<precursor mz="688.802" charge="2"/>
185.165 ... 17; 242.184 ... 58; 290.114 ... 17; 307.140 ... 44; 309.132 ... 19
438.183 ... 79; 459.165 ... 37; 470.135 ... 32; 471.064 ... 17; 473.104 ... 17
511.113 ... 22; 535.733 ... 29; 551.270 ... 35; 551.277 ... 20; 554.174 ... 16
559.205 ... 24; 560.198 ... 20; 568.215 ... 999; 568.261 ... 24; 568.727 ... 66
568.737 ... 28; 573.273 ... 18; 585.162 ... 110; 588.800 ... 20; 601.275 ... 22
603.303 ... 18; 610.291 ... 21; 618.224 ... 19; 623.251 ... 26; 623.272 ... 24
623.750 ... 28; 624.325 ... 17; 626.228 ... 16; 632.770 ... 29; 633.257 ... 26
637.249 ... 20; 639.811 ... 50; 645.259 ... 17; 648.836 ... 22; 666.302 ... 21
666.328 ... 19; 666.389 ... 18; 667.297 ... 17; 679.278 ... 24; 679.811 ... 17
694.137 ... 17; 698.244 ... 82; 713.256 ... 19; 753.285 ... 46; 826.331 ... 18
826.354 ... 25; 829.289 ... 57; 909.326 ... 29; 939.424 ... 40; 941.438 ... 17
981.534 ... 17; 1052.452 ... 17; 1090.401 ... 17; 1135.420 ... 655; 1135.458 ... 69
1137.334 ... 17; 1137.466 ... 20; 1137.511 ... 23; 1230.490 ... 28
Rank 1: LKPEY(+79.97)DIMC(+57.02)K
Certainty: 99%
Modifications: phosphorylation on Y5 and carbamidomethylation on C9 | Formula: C57H94N13O20PS2 | Theoretical neutral mass: 1375.5917 Da | Share of listed intensity explained: 71% | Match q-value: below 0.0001 | Protein: Obg-like ATPase 1 (OLA1, Q9NTK5) | Location: 179-188 | Measured neutral mass: 1375.589 Da | Residues the ladder does not order: L1-K2, P3-E4
Fragment matches:
* 307.140 = y2
* 438.183 = y3
* 551.270 = y4
* 666.302 = y5
* 909.326 = y6
* 1135.420 = y8
* 568.215 = y8^2+
* 242.184 = b2
* 826.331 = b6
* 939.424 = b7
* 535.733 = b8^2+
* 1230.490 = b9
* 290.114 = y2-17
* 559.205 = y8-18^2+
* 623.251 = y9-18^2+
* 623.750 = y9-17^2+
* 1052.452 = b8-18
* 639.811 = parent-98^2+
* 679.811 = parent-18^2+
* 470.135 = int PEY(+79.97)
* 585.162 = int PEY(+79.97)D
* 698.244 = int PEY(+79.97)DI

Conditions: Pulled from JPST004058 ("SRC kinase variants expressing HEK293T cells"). Organism of origin: Homo sapiens. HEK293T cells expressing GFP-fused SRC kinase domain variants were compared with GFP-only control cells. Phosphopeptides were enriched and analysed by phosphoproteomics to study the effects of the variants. Sample conditions: strain: HEK293T; material: cell lysate; extract: TiO2 phosphopeptide enrichment. Proteins were subjected to digestion with trypsin.